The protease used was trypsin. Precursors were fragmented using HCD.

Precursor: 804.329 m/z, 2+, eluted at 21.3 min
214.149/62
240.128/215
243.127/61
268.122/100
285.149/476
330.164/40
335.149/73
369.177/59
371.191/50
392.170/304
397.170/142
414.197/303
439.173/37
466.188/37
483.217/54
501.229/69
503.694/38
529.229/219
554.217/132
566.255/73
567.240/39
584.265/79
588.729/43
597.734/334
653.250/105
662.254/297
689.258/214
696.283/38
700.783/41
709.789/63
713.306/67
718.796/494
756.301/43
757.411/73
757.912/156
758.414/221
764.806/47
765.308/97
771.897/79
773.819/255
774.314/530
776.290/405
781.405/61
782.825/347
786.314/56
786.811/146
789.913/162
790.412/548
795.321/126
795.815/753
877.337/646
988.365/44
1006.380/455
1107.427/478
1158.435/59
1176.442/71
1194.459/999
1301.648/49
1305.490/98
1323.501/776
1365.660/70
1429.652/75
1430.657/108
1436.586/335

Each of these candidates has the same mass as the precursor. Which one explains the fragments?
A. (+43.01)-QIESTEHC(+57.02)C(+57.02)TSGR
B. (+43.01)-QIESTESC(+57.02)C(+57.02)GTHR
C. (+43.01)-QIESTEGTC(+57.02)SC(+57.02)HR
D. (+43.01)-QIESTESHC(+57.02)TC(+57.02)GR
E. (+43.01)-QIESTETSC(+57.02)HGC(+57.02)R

Selected: E, (+43.01)-QIESTETSC(+57.02)HGC(+57.02)R. Ion matches (b and y): 14 for A, 14 for B, 14 for C, 16 for D and 19 for E.

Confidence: 0.99
Fragment matches:
int(IES) 330.164
y2 335.149
y3 392.170
b3-NH3 397.170
b3 414.197
y7++ 439.173
b4-H2O 483.217
b4 501.229
y8++ 503.694
y4 529.229
y9++ 554.217
b5-H2O 584.265
y10-H2O++ 588.729
y10++ 597.734
y11-H2O++ 653.250
y11++ 662.254
y5 689.258
y12-H2O++ 709.789
b6-H2O 713.306
y12++ 718.796
y6 776.290
precursor-H2O++ 795.321
precursor-NH3++ 795.815
y7 877.337
y8-H2O 988.365
y8 1006.380
y9 1107.427
y10-H2O 1176.442
y10 1194.459
y11-H2O 1305.490
y11 1323.501
y12 1436.586